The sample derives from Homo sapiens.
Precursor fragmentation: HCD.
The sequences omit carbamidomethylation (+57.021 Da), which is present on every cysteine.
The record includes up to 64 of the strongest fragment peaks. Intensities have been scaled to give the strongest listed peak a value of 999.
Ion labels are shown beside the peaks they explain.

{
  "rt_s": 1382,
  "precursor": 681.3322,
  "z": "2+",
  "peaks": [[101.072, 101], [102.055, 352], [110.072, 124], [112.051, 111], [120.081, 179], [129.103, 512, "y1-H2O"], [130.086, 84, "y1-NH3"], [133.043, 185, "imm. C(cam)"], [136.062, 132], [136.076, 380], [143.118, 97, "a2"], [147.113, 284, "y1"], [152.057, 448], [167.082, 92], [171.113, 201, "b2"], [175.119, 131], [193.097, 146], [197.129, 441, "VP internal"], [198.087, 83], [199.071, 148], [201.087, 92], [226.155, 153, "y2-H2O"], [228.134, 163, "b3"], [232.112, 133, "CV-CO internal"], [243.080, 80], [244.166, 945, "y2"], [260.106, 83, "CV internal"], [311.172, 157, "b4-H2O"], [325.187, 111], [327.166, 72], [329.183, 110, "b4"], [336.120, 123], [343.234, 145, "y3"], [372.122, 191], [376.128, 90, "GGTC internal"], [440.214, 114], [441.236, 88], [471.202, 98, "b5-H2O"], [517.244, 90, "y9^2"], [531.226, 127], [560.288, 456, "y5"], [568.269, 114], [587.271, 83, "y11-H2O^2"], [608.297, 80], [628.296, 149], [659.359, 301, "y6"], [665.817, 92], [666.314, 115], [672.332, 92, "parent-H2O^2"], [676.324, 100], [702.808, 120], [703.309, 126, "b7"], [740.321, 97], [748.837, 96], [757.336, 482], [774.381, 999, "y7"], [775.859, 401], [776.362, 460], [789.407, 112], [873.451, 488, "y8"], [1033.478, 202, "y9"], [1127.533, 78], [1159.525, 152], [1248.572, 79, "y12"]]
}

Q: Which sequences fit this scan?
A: {"LGGTCVN[Deamidated]VGCVPK": "confident, 99%"}

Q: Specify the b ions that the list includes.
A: b2, b3, b4 and b7.